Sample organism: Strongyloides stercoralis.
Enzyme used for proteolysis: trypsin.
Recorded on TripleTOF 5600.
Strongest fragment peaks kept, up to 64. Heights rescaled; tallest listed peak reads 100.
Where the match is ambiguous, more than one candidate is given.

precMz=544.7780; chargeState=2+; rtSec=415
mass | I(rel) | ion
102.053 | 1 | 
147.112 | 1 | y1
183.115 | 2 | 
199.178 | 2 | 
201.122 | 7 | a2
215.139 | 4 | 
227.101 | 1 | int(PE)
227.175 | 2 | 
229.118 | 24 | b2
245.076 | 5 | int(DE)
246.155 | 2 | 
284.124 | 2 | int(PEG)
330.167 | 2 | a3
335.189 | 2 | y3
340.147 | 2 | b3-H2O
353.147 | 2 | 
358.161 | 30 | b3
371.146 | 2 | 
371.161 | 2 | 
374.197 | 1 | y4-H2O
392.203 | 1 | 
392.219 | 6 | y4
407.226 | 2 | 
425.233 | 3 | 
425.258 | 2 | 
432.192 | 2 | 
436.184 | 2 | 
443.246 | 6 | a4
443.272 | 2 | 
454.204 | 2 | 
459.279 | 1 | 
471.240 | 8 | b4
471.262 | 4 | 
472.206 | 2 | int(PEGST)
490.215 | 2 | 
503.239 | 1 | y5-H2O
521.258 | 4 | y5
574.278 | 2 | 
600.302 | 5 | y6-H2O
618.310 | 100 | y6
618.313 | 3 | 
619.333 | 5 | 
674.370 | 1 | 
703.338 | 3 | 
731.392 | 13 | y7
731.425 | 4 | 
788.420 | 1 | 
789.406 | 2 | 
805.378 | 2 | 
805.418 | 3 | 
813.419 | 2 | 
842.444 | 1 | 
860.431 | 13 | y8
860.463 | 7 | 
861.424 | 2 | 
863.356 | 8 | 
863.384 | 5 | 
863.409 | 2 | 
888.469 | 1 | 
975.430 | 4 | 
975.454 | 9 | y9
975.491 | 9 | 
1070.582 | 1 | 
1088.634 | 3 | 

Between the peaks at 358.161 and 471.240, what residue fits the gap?
The interval measures 113.079 and matches leucine or isoleucine (L/I), residue mass 113.084.

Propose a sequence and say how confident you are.
LDEIPEGSTK
Confidence: confident

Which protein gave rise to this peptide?
Tetratricopeptide repeat protein (A0AAF5CVU3), residues 371 to 380 (shared; other genes: 2).

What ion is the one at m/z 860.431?
The peak at m/z 860.431 is assigned to y8, which represents the last 8 residues (EIPEGSTK), charge 1+.